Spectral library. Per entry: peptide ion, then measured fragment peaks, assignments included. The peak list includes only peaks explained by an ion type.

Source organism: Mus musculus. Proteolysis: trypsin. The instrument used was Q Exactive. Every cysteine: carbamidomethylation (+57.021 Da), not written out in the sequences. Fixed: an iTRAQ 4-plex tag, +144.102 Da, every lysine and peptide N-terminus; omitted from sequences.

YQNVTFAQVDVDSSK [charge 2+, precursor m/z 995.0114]
145.109|98.3 <whole tag>
200.103|12.1 <internal AQ>
249.122|14.3 <internal TF>
280.178|14.7 <a1>
291.215|88.7 <y1>
308.173|36.1 <b1>
378.247|45.5 <y2>
436.232|36.3 <b2>
465.278|96.3 <y3>
522.280|33.1 <a3>
550.274|100.0 <b3>
580.307|41.2 <y4>
621.350|22.3 <a4>
649.346|51.7 <b4>
679.373|83.0 <y5>
732.377|29.3 <b5-H2O>
794.401|48.0 <y6>
893.470|33.0 <y7>
1092.563|32.0 <y9>
Match confidence: secure

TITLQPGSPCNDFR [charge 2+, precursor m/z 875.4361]
120.081|5.7 <imm. F>
145.108|31.8 <whole tag>
155.081|6.3 <internal PG>
158.092|7.8 <y1-NH3>
175.119|32.8 <y1>
218.161|42.3 <a1>
246.156|63.8 <b1>
258.091|10.5 <internal PC>
305.160|7.3 <y2-NH3>
322.187|100.0 <y2>
331.246|9.3 <a2>
359.241|28.2 <b2>
372.134|7.2 <internal PCN>
432.295|6.4 <a3>
442.278|88.8 <b3-H2O>
460.289|34.3 <b3>
487.158|12.8 <internal PCND>
555.362|22.6 <b4-H2O>
573.374|12.4 <b4>
701.429|7.4 <b5>
791.314|11.6 <y6-NH3>
808.339|16.2 <y6>
952.390|10.1 <y8>
1032.418|10.5 <y9-NH3>
1049.446|89.1 <y9>
1159.499|6.2 <y10-H2O>
1160.477|13.7 <y10-NH3>
1177.507|12.7 <y10>
1290.587|11.0 <y11>
1391.632|7.9 <y12>
Match confidence: secure

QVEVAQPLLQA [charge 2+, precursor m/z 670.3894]
101.071|9.9 <imm. Q>
145.108|15.3 <whole tag>
183.149|37.9 <internal PL-CO>
200.103|49.8 <y2-H2O>
201.087|32.2 <y2-NH3>
211.144|27.4 <internal PL>
218.113|15.1 <y2>
242.150|16.3 <internal LQ>
245.171|3.5 <a1>
273.167|19.6 <b1>
314.171|5.2 <y3-NH3>
324.228|8.2 <internal PLL>
331.196|4.1 <y3>
372.236|17.9 <b2>
452.285|5.0 <internal QPLL>
473.284|7.0 <a3>
501.279|65.2 <b3>
541.334|5.7 <y5>
572.354|7.6 <a4>
600.348|81.2 <b4>
771.449|9.9 <a6>
782.422|3.7 <b6-NH3>
799.443|100.0 <b6>
1009.581|6.3 <b8>
Match confidence: secure

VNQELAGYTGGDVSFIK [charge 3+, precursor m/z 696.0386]
120.081|14.4 <imm. F>
136.076|56.8 <imm. Y>
145.108|26.6 <whole tag>
187.108|7.2 <internal VS>
230.077|7.0 <internal GGD>
244.177|5.5 <b1>
291.215|100.0 <y1>
331.125|12.2 <internal TGGD>
404.299|42.0 <y2>
486.280|19.5 <b3>
551.368|22.9 <y3>
587.328|8.8 <a4>
615.322|68.5 <b4>
638.400|46.9 <y4>
700.409|5.8 <a5>
728.407|44.9 <b5>
737.469|12.5 <y5>
799.445|29.1 <b6>
856.465|42.1 <b7>
909.518|8.3 <y7>
966.539|14.6 <y8>
1067.588|7.1 <y9>
Match confidence: secure